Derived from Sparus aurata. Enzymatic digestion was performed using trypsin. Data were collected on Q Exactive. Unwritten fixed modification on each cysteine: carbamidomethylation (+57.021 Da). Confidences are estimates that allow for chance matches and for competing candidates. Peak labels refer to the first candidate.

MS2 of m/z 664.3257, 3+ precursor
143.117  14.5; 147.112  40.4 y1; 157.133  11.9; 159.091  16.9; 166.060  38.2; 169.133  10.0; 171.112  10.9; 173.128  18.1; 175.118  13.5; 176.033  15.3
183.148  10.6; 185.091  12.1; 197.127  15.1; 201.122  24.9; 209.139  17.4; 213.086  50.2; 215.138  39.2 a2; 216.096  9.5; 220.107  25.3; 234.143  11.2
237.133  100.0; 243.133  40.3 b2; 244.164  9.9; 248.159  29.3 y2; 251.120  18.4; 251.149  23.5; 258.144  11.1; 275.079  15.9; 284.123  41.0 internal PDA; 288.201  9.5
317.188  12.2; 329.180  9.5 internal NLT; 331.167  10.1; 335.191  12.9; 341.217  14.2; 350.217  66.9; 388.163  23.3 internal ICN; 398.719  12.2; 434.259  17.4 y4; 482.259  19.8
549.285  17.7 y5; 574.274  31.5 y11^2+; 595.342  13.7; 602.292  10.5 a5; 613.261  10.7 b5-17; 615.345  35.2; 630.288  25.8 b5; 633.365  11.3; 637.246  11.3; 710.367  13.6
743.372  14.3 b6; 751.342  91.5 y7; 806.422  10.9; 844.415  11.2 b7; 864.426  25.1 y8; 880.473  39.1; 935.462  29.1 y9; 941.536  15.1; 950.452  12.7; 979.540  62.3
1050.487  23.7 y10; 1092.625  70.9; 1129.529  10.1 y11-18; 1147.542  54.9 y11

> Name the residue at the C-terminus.
Lysine, symbol K.

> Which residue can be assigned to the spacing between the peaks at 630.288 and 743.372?
A difference of 113.084 is observed; it matches leucine or isoleucine (L/I), residue mass 113.084.

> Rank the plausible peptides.
1. LEICNLTPDALSDDSVTK, probability 0.99

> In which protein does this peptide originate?
Calpain-2 catalytic subunit (CAPN2, A0A671TFU1), residues 339 to 356.